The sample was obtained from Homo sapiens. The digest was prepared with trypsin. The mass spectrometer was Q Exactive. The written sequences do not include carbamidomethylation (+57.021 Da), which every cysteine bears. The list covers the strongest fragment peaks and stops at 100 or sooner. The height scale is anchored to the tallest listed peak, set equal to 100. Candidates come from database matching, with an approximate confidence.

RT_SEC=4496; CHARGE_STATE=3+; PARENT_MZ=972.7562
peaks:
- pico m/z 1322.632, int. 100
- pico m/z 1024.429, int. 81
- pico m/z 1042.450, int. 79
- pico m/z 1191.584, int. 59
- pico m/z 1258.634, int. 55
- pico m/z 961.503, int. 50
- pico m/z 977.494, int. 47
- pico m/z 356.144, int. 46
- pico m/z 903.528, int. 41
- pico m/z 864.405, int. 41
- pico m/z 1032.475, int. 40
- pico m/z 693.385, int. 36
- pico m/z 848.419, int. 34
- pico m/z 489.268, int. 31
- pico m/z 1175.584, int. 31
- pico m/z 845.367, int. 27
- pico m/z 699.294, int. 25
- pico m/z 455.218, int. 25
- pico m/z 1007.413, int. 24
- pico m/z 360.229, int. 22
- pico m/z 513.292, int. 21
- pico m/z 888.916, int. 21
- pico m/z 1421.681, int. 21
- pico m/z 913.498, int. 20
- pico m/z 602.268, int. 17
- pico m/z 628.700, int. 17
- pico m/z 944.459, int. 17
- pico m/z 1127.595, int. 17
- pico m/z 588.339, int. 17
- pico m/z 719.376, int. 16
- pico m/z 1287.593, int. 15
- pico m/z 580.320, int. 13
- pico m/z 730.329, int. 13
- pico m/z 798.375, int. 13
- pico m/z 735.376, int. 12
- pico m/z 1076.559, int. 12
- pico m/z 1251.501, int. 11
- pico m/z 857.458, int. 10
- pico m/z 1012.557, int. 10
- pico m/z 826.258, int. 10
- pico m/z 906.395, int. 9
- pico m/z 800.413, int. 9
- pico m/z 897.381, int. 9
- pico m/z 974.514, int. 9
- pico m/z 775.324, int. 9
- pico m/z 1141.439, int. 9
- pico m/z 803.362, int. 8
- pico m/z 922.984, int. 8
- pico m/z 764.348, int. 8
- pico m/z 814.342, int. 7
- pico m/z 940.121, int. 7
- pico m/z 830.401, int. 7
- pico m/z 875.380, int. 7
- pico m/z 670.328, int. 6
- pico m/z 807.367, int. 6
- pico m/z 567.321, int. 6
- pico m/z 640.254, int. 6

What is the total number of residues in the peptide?
Length: 24 residues.

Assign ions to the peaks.
ion	m/z
internal PEE	356.144
y3	360.229
y4	489.268
y5	588.339
b5	602.268
b12-H3PO4^2	699.294
b6	730.329
y6	735.376
y7-CH4SO	800.413
b14-H3PO4^2	814.342
b7	845.367
y7	864.405
y15^2	888.916
y8-CH4SO	913.498
y8	977.494
y9-CH4SO	1012.557
b9-H3PO4	1042.450
y9	1076.559
y10-CH4SO	1127.595
y10	1191.584
y11-CH4SO	1258.634
y11	1322.632
y12	1421.681

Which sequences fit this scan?
ESEKQQDS[Phospho]QPEEVMDVLEM[Oxidation]VENVK - 0.95